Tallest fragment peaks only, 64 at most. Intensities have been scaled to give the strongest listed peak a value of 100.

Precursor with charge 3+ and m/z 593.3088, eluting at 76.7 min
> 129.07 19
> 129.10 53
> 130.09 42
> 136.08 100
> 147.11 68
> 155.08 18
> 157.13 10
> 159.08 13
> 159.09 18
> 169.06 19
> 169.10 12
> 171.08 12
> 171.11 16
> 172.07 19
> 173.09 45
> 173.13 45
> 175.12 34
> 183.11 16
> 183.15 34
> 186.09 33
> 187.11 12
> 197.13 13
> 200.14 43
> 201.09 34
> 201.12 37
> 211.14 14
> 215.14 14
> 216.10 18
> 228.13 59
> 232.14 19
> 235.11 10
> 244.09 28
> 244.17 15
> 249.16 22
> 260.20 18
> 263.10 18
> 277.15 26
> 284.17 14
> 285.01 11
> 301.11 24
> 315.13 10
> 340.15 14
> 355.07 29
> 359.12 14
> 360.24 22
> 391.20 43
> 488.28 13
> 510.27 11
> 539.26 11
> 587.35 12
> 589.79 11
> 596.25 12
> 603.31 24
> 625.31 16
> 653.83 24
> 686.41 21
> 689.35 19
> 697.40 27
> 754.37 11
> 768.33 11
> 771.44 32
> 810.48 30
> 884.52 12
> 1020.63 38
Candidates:
1. AENEDAQPILTIQAHK (90%)
Formula: C76H124N22O27; Bonds covered: 7 of 15; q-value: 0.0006; Source protein: WD_REPEATS_REGION domain-containing protein (sec-12, Q21115); Residues: 179-194
Fragment ions: 129.10 (y1-H2O+) | 130.09 (y1-NH3+) | 147.11 (y1+) | 173.09 (a2+) | 201.09 (b2+) | 284.17 (y2+) | 315.13 (b3+) | 697.40 (y6+) | 810.48 (y7+) | 1020.63 (y9+)

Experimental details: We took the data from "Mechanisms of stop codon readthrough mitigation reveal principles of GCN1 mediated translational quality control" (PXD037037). The study's record names Caenorhabditis elegans and Homo sapiens. Proteolysis was carried out with trypsin. Mass spectrometer Q Exactive HF, fragmentation HCD.